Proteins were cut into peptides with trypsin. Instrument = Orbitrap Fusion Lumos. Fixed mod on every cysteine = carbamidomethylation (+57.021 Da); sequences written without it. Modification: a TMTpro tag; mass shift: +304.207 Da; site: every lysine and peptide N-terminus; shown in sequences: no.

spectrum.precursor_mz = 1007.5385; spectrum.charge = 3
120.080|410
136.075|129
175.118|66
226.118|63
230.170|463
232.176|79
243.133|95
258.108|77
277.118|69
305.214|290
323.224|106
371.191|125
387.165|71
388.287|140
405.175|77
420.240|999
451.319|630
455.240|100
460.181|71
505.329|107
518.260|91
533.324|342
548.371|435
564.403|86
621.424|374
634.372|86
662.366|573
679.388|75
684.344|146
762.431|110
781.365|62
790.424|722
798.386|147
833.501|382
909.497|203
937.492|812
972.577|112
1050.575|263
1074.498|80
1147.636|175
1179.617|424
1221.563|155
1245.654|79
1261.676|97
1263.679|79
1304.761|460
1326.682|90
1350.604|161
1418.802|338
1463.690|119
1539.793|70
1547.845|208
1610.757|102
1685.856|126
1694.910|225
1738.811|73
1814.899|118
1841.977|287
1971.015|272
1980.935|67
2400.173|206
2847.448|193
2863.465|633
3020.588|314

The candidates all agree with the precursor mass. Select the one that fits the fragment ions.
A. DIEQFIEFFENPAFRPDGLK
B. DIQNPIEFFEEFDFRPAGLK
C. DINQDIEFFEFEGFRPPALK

A.

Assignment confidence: firm, 99%
Fragment annotation: 120.080 -> immonium F | 243.133 -> internal-IE | 258.108 -> internal-EQ | 277.118 -> internal-EF | 305.214 -> cleaved tag | 371.191 -> internal-IEQ | 387.165 -> internal-EQF-H2O | 405.175 -> internal-EQF | 420.240 -> b1 | 451.319 -> y1 | 505.329 -> a2 | 518.260 -> internal-IEQF | 533.324 -> b2 | 564.403 -> y2 | 621.424 -> y3 | 634.372 -> a3 | 662.366 -> b3 | 684.344 -> internal-PAFRPD | 762.431 -> a4 | 790.424 -> b4 | 833.501 -> y5 | 909.497 -> a5 | 937.492 -> b5 | 972.577 -> y6-NH3 | 1050.575 -> b6 | 1179.617 -> b7 | 1304.761 -> y9 | 1326.682 -> b8 | 1418.802 -> y10 | 1547.845 -> y11 | 1694.910 -> y12 | 1841.977 -> y13 | 1971.015 -> y14 | 2400.173 -> b17 | 3020.588 -> p